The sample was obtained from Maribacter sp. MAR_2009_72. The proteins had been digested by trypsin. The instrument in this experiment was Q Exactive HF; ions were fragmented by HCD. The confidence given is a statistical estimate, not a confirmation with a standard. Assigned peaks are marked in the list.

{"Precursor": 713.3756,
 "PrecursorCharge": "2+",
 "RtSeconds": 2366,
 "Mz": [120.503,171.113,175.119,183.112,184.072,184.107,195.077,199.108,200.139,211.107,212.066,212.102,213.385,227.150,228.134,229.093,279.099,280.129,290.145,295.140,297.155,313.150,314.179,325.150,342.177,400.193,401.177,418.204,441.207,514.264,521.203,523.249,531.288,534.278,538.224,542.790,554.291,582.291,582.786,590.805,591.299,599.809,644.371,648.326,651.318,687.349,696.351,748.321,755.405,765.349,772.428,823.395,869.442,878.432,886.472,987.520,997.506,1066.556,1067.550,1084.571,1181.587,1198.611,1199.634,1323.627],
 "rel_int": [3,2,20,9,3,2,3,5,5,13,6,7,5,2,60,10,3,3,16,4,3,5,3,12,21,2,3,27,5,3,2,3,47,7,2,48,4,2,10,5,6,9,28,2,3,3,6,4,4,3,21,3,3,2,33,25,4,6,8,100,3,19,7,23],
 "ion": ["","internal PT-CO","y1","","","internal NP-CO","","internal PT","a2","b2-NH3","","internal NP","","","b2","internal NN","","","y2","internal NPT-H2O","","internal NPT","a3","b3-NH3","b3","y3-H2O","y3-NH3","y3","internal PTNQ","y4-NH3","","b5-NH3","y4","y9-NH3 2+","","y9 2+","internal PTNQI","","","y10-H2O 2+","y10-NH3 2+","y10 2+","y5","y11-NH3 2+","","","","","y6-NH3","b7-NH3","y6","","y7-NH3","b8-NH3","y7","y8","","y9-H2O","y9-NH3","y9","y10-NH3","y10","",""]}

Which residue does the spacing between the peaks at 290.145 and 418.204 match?
Taking the difference yields 128.059, in agreement with glutamine (Q), residue mass 128.059.

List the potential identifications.
#1 LNNPTNQILQDR, probability 99%